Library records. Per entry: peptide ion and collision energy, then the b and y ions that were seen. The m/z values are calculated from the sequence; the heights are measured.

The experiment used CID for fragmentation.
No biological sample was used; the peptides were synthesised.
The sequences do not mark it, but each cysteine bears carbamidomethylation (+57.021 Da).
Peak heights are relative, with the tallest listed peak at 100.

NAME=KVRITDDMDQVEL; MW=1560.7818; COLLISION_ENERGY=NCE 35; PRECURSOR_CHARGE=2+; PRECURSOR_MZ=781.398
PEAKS
{715.851, 100} "b12++"
{651.330, 34} "b11++"
{1074.525, 22} "b9"
{601.795, 15} "b10++"
{828.457, 13} "b7"
{713.430, 11} "b6"
{1301.652, 10} "b11"
{1202.583, 8} "b10"
{717.351, 5} "y12++"
{959.498, 4} "b8"
{537.766, 4} "b9++"
{488.271, 3} "y4"
{734.339, 3} "y6"
{603.298, 3} "y5"
{1433.694, 2} "y12"
{497.356, 2} "b4"
{598.404, 2} "b5"
{360.213, 2} "y3"
{480.253, 1} "b8++"
{849.366, 1} "y7"
{357.219, 1} "b6++"
{384.272, 1} "b3"
{1334.626, 1} "y11"
{964.393, 1} "y8"
{1430.694, 1} "b12"
{261.145, 1} "y2"
{228.171, 1} "b2"
{1178.525, 1} "y10"
{414.732, 1} "b7++"
{1065.440, 1} "y9"
$$$$

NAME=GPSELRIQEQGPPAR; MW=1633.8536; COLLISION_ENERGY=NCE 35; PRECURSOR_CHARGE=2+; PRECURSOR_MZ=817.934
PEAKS
{632.860, 100} "y11++"
{1010.527, 78} "b9"
{625.342, 63} "y6"
{995.527, 40} "y9"
{1195.607, 34} "b11"
{754.384, 27} "y7"
{882.443, 25} "y8"
{753.425, 25} "b7"
{1138.585, 22} "b10"
{640.341, 21} "b6"
{497.283, 19} "y5"
{789.423, 19} "y14++"
{1460.749, 19} "b14"
{740.897, 16} "y13++"
{881.484, 14} "b8"
{440.262, 13} "y4"
{697.381, 8} "y12++"
{730.878, 6} "b14++"
{576.318, 5} "y10++"
{441.246, 4} "b8++"
{646.833, 4} "b12++"
{484.240, 3} "b5"
{695.360, 3} "b13++"
{343.209, 3} "y3"
{598.307, 2} "b11++"
{498.267, 2} "y9++"
{1292.659, 1} "b12"
{371.156, 1} "b4"
{242.114, 1} "b3"
{1151.628, 1} "y10"
{246.156, 1} "y2"
{1264.712, 1} "y11"
{377.216, 1} "b7++"
{1389.712, 1} "b13"
{569.796, 1} "b10++"
{1393.755, 1} "y12"
$$$$

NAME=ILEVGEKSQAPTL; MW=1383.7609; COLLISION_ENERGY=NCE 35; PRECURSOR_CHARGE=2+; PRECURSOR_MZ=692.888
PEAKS
{1055.573, 100} "b10"
{330.202, 44} "y3"
{930.489, 36} "y9"
{984.536, 24} "b9"
{627.340, 19} "b12++"
{1029.557, 17} "y10"
{401.239, 13} "y4"
{744.425, 11} "y7"
{1158.600, 10} "y11"
{356.218, 9} "b3"
{641.350, 9} "b6"
{579.804, 9} "y11++"
{873.468, 8} "y8"
{455.286, 8} "b4"
{227.175, 6} "b2"
{769.445, 6} "b7"
{616.330, 5} "y6"
{576.817, 4} "b11++"
{856.477, 4} "b8"
{512.308, 3} "b5"
{233.150, 3} "y2"
{636.346, 3} "y12++"
{528.290, 2} "b10++"
{529.298, 1} "y5"
{515.282, 1} "y10++"
{465.748, 1} "y9++"
{1271.684, 1} "y12"
{492.772, 1} "b9++"
{437.237, 1} "y8++"
{1152.626, 1} "b11"
{1253.674, 1} "b12"
{385.226, 1} "b7++"
$$$$

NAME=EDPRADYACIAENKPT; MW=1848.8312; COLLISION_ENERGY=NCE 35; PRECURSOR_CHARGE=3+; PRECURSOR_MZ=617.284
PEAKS
{817.367, 100} "b14++"
{659.336, 99} "y6"
{596.259, 94} "b10++"
{588.299, 57} "y5"
{539.717, 43} "b9++"
{459.256, 33} "y4"
{459.701, 33} "b8++"
{631.777, 32} "b11++"
{772.420, 29} "y7"
{696.298, 22} "b12++"
{217.118, 22} "y2"
{803.388, 20} "y14++"
{466.729, 18} "y8++"
{918.395, 13} "b8"
{753.320, 13} "b13++"
{1078.426, 10} "b9"
{386.714, 9} "y7++"
{932.451, 8} "y8"
{345.213, 7} "y3"
{641.293, 5} "y11++"
{502.247, 5} "y9++"
{1191.510, 4} "b10"
{847.358, 3} "b7"
{330.172, 3} "y6++"
{860.902, 2} "y15++"
{245.077, 2} "b2"
{684.295, 2} "b6"
{424.183, 1} "b7++"
{1391.590, 1} "b12"
{498.231, 1} "b4"
{1505.633, 1} "b13"
{285.138, 1} "b5++"
{1262.547, 1} "b11"
{1003.488, 1} "y9"
{865.894, 1} "b15++"
$$$$

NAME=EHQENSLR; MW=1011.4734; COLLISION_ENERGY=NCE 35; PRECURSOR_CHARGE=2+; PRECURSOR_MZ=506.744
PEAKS
{489.278, 100} "y4"
{746.379, 65} "y6"
{838.369, 32} "b7"
{442.223, 26} "y7++"
{175.119, 21} "y1"
{267.109, 13} "b2"
{618.321, 10} "y5"
{375.235, 6} "y3"
{288.203, 6} "y2"
{395.167, 4} "b3"
{524.210, 4} "b4"
{373.693, 2} "y6++"
{638.253, 2} "b5"
{245.143, 1} "y4++"
{363.146, 1} "b6++"
{319.630, 1} "b5++"
$$$$

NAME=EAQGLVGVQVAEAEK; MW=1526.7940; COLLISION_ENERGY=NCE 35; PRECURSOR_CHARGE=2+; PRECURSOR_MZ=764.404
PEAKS
{930.489, 100} "y9"
{1029.557, 55} "y10"
{598.320, 20} "b6"
{774.399, 19} "y7"
{476.235, 15} "y4"
{664.364, 14} "y13++"
{1052.573, 13} "b11"
{1199.663, 12} "y12"
{873.468, 12} "y8"
{499.251, 10} "b5"
{547.272, 10} "y5"
{655.341, 9} "b7"
{646.341, 9} "y6"
{754.409, 8} "b8"
{1381.696, 7} "b14"
{1181.616, 6} "b12"
{981.536, 6} "b10"
{347.193, 5} "y3"
{1142.642, 4} "y11"
{882.468, 4} "b9"
{1252.653, 2} "b13"
{329.146, 1} "b3"
{276.155, 1} "y2"
{386.167, 1} "b4"
{699.883, 1} "y14++"
{1327.722, 1} "y13"
{515.282, 1} "y10++"
{571.824, 1} "y11++"
{437.237, 1} "y8++"
$$$$

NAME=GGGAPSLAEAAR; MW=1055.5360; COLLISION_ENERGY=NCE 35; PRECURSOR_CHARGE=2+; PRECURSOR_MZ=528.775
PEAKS
{814.442, 100} "y8"
{407.725, 94} "y8++"
{243.109, 20} "b4"
{517.273, 11} "y5"
{446.236, 7} "y4"
{540.278, 5} "b7"
{717.389, 4} "y7"
{611.315, 4} "b8"
{630.357, 4} "y6"
{443.243, 4} "y9++"
{317.193, 4} "y3"
{172.072, 3} "b3"
{740.357, 2} "b9"
{882.432, 2} "b11"
{811.394, 2} "b10"
{471.754, 2} "y10++"
{340.162, 2} "b5"
{246.156, 2} "y2"
{427.194, 2} "b6"
{175.119, 1} "y1"
{885.479, 1} "y9"
{500.265, 1} "y11++"
{942.500, 1} "y10"
{359.198, 1} "y7++"
$$$$

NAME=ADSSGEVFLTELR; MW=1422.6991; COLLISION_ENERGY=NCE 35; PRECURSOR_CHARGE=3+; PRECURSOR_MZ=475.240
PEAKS
{619.325, 100} "y11++"
{439.261, 44} "y7++"
{187.071, 43} "b2"
{518.293, 33} "y4"
{646.268, 30} "b7"
{532.293, 29} "y9++"
{417.246, 21} "y3"
{389.727, 18} "y6++"
{631.377, 18} "y5"
{175.119, 17} "y1"
{316.192, 14} "y5++"
{288.203, 14} "y2"
{575.809, 14} "y10++"
{793.336, 12} "b8"
{274.103, 12} "b3"
{259.650, 10} "y4++"
{547.199, 9} "b6"
{778.446, 7} "y6"
{503.782, 6} "y8++"
{209.126, 4} "y3++"
{906.420, 3} "b9"
{1063.578, 1} "y9"
{877.514, 1} "y7"
{1006.557, 1} "y8"
$$$$